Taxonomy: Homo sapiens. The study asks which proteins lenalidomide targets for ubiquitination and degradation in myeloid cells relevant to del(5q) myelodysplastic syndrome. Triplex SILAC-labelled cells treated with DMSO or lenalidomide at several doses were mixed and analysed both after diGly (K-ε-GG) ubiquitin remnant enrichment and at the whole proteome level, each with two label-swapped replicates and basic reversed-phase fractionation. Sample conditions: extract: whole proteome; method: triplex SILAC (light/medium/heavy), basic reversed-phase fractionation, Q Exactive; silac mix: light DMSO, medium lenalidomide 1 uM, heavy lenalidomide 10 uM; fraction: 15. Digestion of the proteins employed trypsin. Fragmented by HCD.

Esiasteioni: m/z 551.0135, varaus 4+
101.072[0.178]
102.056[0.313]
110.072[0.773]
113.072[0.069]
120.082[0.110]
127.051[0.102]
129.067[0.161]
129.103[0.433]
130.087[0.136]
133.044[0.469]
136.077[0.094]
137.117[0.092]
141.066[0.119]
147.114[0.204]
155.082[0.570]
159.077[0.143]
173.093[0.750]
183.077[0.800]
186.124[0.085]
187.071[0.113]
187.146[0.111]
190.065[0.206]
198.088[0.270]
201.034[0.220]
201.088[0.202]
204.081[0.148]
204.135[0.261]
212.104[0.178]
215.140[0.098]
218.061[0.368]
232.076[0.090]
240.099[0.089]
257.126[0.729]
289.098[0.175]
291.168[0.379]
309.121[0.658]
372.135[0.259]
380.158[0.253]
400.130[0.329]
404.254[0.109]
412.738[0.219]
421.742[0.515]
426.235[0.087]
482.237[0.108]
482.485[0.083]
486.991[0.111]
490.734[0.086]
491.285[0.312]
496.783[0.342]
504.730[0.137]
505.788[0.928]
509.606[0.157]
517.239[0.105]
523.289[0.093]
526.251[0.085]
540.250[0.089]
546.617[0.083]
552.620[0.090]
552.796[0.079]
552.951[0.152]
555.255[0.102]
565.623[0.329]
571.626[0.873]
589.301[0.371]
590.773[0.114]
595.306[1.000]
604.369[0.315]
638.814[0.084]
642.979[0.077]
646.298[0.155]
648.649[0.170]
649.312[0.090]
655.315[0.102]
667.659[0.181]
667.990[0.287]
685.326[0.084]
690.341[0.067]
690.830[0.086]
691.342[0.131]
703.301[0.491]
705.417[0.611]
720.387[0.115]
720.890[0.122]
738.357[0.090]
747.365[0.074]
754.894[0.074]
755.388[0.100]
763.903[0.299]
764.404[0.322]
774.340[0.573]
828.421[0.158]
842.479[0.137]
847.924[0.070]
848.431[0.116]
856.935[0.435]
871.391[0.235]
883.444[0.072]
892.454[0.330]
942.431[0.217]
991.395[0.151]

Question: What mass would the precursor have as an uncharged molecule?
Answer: 2200.025 Da, from (m/z − 1.00728) × 4.

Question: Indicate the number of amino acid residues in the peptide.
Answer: 22 residues.

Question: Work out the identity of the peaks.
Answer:
147.11 y1
204.14 y2
291.17 y3
404.25 y4
491.29 y5
604.37 y6
705.42 y7
842.48 y8
421.74 y8++
505.79 y10++
720.39 y14++
763.90 y15++
509.61 y15+++
828.42 y16++
552.62 y16+++
856.94 y17++
571.63 y17+++
892.45 y18++
595.31 y18+++
648.65 y19+++
667.66 y20+++
691.34 y21+++
201.09 b2
129.10 y1-H2O
130.09 y1-NH3
186.12 y2-H2O
412.74 y8-H2O++
496.78 y10-H2O++
754.89 y15-H2O++
755.39 y15-NH3++
847.92 y17-H2O++
848.43 y17-NH3++
883.44 y18-H2O++
183.08 b2-H2O
240.10 b3-H2O
400.13 b4-H2O
102.06 a1
173.09 a2
101.07 internal-AG-CO
129.07 internal-AG
141.07 internal-SA-H2O
159.08 internal-SA
187.07 internal-GE
187.15 internal-TI-CO
190.07 internal-GC(cam)-CO
204.08 internal-C(cam)A-CO
215.14 internal-TI
218.06 internal-GC(cam)
232.08 internal-C(cam)A
289.10 internal-AGC(cam)
110.07 H immonium
133.04 C(cam) immonium
552.95 y16+++ M+1
667.99 y20+++ M+1
720.89 y14++ M+1
764.40 y15++ M+1

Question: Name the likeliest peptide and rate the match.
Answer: EAGC(cam)AGESSARDPAHTISISGK
Est. probability: 0.99
Could also be: none close

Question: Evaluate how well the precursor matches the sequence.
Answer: By calculation the m/z is 551.0117, which means an error of +3.2 ppm.

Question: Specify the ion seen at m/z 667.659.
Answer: m/z 667.659 corresponds to y20+++, i.e. the last 20 residues (GCAGESSARDPAHTISISGK), charge 3+.

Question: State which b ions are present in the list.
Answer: b2.